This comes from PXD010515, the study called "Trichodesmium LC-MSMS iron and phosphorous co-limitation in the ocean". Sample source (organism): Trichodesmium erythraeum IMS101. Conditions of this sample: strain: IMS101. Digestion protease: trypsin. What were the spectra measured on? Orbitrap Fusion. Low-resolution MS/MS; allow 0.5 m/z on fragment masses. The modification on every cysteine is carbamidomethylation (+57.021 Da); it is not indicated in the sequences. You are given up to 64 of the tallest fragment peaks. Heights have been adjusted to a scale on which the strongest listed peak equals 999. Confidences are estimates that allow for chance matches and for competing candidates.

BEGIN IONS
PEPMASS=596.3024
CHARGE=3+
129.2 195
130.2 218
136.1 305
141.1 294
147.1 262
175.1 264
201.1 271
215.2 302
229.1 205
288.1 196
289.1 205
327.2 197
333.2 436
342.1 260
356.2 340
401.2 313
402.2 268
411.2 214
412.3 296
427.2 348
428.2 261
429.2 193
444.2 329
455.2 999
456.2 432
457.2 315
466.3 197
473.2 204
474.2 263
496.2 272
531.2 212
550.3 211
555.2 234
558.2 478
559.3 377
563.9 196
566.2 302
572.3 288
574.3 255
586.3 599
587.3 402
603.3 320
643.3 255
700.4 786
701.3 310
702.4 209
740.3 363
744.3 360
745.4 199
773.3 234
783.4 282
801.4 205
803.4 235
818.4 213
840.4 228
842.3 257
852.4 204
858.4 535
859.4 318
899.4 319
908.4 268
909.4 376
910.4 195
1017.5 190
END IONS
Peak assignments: 147.1: y1, 333.2: y3, 496.2: y4, 643.3: y5, 744.3: y6, 858.4: y7, 356.2: b3, 455.2: b4, 586.3: b5, 700.4: b6, 801.4: b7, 401.2: b7^2, 229.1: y2-NH3, 840.4: y7-H2O, 783.4: b7-H2O, 563.9: b10-H2O^2, 129.2: a1 or y1-H2O, 136.1: imm(Y), 701.3: b6 iso1, 745.4: y6 iso1, 859.4: y7 iso1
Sequences that fit:
1. RQAVMNTQNTFYSVK (confidence 0.99)
Formula: C77H123N23O24S
Calculated mass: 1785.8832 Da
Error: +1.2 ppm
Share of listed intensity explained: 39%
Organism: Trichodesmium erythraeum
Precursor neutral mass: 1785.885 Da
Stretches of unproven order: R1-A3, S13-V14